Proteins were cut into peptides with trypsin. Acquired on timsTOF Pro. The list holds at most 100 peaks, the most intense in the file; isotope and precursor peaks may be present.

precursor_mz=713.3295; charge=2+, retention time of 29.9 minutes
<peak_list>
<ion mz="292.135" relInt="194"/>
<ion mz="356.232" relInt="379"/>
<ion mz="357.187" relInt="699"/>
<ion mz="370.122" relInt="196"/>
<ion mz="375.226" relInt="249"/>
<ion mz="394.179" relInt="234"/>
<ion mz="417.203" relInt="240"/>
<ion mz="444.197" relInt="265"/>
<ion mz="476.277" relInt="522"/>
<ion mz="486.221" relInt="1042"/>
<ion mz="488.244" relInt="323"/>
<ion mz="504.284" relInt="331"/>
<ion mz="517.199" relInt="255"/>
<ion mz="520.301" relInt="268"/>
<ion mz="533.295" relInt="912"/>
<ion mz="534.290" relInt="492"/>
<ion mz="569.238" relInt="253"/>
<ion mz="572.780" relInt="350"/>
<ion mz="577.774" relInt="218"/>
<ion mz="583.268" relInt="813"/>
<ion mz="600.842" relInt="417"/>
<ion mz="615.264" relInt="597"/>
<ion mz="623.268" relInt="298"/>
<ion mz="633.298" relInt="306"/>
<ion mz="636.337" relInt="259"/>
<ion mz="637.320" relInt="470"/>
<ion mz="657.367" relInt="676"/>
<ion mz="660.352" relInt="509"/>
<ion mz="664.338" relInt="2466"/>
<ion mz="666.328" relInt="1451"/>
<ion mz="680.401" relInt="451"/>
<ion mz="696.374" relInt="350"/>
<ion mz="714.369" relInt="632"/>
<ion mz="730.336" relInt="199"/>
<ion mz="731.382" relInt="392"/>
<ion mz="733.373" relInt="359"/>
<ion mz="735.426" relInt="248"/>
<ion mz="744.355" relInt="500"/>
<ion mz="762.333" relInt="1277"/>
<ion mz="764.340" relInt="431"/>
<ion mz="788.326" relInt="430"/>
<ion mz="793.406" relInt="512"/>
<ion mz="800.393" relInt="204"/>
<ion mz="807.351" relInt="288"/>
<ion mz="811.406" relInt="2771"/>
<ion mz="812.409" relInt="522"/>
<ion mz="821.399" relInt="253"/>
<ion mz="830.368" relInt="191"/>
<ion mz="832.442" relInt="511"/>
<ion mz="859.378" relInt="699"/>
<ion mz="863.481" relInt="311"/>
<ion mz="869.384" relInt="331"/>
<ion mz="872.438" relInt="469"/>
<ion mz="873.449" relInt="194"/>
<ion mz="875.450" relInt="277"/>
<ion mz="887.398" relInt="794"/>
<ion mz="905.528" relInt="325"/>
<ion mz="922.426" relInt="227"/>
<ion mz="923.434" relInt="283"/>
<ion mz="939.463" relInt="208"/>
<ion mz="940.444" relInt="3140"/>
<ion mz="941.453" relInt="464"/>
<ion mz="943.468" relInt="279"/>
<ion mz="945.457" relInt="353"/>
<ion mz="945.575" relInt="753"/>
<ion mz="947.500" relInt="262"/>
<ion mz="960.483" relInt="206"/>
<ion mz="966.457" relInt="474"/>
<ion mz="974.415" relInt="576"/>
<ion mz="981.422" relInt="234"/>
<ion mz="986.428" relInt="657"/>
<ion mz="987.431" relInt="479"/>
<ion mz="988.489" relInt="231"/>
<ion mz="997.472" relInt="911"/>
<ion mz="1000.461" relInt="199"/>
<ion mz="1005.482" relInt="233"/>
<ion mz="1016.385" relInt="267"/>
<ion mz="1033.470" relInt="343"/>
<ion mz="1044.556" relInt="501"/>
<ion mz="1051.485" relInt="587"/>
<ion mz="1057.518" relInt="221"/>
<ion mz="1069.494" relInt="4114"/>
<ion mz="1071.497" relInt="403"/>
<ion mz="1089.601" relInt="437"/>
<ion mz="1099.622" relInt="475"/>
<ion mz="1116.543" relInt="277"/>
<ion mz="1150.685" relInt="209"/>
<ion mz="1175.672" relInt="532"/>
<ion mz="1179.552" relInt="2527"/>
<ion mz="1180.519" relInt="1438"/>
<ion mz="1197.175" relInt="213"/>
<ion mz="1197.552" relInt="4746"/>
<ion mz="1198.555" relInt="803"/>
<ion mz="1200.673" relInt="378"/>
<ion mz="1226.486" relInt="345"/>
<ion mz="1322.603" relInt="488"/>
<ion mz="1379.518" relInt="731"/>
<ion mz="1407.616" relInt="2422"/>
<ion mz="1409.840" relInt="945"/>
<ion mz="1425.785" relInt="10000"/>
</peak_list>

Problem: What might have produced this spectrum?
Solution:
* DLQEEFMGTEVK (0.99)

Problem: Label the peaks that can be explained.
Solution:
y3	375.226
y4	476.277
y5	533.295
y6	664.338
y7	811.406
y8	940.444
y9	1069.494
y10	1197.552
b4	486.221
b5	615.264
b6	762.333
y9-H2O	1051.485
y10-H2O	1179.552
y10-NH3	1180.519
y7+i	812.409
y8+i	941.453
y10+i	1198.555

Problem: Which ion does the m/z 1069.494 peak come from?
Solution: m/z: 1069.494 | Ion: y9 | Description: the last 9 residues (EEFMGTEVK), charge 1+

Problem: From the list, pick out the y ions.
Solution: y3, y4, y5, y6, y7, y8, y9 and y10.

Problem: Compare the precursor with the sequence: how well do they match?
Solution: The calculated m/z comes out at 713.3319, for an error of -3.4 ppm.